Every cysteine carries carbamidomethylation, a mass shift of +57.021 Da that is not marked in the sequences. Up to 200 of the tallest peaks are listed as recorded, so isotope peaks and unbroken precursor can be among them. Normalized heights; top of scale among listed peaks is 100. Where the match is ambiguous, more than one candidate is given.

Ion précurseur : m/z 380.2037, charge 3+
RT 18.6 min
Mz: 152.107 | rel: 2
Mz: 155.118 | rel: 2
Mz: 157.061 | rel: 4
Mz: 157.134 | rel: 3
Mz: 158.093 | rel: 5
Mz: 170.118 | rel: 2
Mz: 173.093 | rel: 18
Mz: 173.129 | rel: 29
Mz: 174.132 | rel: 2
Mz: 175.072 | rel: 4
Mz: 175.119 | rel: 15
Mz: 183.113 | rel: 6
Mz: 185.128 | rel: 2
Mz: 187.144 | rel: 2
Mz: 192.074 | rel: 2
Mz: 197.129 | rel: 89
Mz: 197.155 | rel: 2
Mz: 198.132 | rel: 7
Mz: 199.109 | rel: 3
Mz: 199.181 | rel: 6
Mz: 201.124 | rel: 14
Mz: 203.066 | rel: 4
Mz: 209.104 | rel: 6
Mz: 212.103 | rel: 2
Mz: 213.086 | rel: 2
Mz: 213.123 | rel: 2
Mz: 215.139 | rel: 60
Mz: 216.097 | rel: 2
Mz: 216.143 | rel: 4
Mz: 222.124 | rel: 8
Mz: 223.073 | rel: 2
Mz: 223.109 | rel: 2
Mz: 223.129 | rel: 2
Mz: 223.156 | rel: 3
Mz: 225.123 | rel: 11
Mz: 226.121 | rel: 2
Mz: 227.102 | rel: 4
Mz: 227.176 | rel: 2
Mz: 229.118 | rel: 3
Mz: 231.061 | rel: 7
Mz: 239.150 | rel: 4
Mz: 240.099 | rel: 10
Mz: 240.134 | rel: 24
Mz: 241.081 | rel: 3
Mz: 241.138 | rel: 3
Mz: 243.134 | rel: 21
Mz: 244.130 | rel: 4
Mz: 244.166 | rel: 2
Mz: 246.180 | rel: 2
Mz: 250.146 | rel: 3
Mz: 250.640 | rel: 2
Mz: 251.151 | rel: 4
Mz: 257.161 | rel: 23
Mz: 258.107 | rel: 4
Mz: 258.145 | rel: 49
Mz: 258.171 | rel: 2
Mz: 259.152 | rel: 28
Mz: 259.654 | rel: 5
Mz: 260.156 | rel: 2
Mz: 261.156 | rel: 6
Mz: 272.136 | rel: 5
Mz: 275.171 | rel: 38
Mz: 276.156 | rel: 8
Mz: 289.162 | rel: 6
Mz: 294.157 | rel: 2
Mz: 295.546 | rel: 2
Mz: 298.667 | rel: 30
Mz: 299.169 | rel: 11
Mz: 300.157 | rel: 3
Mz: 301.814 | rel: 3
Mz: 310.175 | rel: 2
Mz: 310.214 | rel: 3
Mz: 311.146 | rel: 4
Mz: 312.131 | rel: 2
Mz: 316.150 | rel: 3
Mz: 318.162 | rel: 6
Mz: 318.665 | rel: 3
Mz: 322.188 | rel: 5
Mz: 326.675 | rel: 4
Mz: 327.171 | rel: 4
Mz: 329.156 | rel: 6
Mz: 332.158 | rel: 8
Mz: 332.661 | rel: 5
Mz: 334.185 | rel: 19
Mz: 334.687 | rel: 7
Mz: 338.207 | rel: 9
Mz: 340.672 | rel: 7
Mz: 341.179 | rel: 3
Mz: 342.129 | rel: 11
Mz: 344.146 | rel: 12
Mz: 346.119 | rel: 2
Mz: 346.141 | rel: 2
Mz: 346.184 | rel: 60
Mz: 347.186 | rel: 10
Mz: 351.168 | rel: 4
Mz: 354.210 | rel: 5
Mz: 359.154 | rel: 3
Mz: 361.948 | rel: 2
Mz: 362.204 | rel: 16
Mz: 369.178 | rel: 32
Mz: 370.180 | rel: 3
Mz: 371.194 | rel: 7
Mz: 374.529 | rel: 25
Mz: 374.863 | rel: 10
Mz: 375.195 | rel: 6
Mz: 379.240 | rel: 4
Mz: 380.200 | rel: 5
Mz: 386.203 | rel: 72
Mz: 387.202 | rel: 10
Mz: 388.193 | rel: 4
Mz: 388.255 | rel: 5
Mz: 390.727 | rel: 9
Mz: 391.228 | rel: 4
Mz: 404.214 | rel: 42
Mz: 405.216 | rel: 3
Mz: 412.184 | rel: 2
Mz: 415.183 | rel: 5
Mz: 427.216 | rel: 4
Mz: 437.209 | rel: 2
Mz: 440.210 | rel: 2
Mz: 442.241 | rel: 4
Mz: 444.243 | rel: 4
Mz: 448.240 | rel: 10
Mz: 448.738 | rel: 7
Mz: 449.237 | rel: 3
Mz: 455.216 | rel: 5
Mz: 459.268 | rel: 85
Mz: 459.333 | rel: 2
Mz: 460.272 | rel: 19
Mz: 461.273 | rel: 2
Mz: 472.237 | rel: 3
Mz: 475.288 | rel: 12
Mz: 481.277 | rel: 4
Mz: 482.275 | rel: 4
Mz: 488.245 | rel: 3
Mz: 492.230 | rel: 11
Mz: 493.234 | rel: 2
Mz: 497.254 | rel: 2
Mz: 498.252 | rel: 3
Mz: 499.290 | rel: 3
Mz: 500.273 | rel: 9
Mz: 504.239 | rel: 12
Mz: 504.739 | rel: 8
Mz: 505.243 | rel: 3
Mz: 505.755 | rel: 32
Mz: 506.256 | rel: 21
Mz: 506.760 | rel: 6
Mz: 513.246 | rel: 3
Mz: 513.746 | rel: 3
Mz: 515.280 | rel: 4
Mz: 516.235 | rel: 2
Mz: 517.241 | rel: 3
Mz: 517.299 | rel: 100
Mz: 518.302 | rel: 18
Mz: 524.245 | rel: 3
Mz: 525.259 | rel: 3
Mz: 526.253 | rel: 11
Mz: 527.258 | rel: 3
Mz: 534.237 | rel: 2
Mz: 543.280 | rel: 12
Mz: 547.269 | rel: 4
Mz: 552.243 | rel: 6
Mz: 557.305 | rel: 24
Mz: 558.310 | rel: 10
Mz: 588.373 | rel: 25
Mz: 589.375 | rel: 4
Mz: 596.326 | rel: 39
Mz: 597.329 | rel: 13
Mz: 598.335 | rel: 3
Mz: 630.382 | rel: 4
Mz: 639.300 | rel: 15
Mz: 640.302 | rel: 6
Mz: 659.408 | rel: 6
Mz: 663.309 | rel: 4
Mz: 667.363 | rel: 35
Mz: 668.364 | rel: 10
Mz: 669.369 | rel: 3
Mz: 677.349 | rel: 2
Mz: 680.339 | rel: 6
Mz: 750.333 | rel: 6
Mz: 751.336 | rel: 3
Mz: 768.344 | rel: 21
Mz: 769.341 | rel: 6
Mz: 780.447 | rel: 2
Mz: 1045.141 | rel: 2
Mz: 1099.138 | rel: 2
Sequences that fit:
1. KDDIAHLGNR - 99%
Organism: Aquifex aeolicus; Measured neutral mass: 1137.589 Da; Stretches of unproven order: none
Assignments:
* 158.09 = y1-NH3
* 175.12 = y1
* 226.12 = b2-H2O
* 227.10 = b2-NH3
* 244.13 = b2
* 272.14 = y2-NH3
* 289.16 = y2
* 298.67 = y5^2
* 299.17 = y5^2 iso1
* 300.16 = internal DIA
* 322.19 = internal IAH
* 329.16 = y3-NH3
* 332.16 = b6-NH3^2
* 332.66 = b6-NH3^2 iso1
* 334.19 = y6^2
* 334.69 = y6^2 iso1
* 340.67 = b6^2
* 342.13 = b3-NH3
* 344.15 = internal DDI
* 346.18 = y3
* 347.19 = y3 iso1
* 359.15 = b3
* 374.53 = precursor-NH3^3
* 374.86 = precursor-NH3^3 iso1
* 375.20 = precursor-NH3^3 iso2
* 390.73 = y7^2
* 391.23 = y7^2 iso1
* 415.18 = internal DDIA
* 442.24 = y4-NH3
* 444.24 = a4
* 448.24 = y8^2
* 448.74 = y8^2 iso1
* 449.24 = y8^2 iso2
* 455.22 = b4-NH3
* 459.27 = y4
* 460.27 = y4 iso1
* 461.27 = y4 iso2
* 472.24 = b4
* 505.76 = y9^2
* 506.26 = y9^2 iso1
* 506.76 = y9^2 iso2
* 515.28 = a5
* 526.25 = b5-NH3
* 527.26 = b5-NH3 iso1
* 543.28 = b5
* 596.33 = y5
* 597.33 = y5 iso1
* 598.34 = y5 iso2
* 663.31 = b6-NH3
* 667.36 = y6
* 668.36 = y6 iso1
* 669.37 = y6 iso2
* 680.34 = b6
* 780.45 = y7

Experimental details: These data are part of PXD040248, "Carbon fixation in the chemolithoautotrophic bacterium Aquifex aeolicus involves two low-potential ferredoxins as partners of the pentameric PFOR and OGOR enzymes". The sample was obtained from Aquifex aeolicus. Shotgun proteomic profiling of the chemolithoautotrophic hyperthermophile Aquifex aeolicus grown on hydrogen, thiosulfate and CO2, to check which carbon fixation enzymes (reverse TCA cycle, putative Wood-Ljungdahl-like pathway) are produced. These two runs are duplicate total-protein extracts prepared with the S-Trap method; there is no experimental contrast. Sample conditions: strain: VF5; material: cells; medium: SME mineral medium with H2/CO2 and thiosulfate; time: late exponential phase; extract: soluble fraction. Cleaved with trypsin. Fragment spectra were generated by HCD and measured on Q Exactive.